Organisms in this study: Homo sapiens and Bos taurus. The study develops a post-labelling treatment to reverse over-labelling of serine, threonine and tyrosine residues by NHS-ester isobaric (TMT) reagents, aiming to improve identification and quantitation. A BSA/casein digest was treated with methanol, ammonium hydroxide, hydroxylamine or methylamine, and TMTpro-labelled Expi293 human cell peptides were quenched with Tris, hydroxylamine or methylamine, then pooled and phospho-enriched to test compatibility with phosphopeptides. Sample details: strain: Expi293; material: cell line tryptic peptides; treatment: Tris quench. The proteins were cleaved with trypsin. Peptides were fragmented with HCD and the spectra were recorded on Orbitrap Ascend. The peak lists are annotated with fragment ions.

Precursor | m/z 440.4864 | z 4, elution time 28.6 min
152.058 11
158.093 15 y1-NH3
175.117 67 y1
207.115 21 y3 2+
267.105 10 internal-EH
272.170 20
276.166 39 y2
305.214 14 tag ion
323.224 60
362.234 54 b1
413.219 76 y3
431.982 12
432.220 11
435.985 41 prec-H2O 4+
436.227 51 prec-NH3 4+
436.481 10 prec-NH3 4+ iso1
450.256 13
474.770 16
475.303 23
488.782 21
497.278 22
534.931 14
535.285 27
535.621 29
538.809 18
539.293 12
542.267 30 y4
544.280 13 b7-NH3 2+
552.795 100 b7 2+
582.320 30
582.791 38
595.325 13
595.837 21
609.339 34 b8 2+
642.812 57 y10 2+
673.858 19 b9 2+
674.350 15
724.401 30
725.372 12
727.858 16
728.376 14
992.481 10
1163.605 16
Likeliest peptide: (tmtpro)-GLSEREQLEHTR, 99%
Mods: a TMTpro tag on the N-terminus
Formula: C67[13C]7H124N22[15N]2O25
Precursor mass error: -10.2 ppm
Bonds covered: 7 of 11
Neutral mass: 1757.916 Da
Order taken from the database: S3-Q7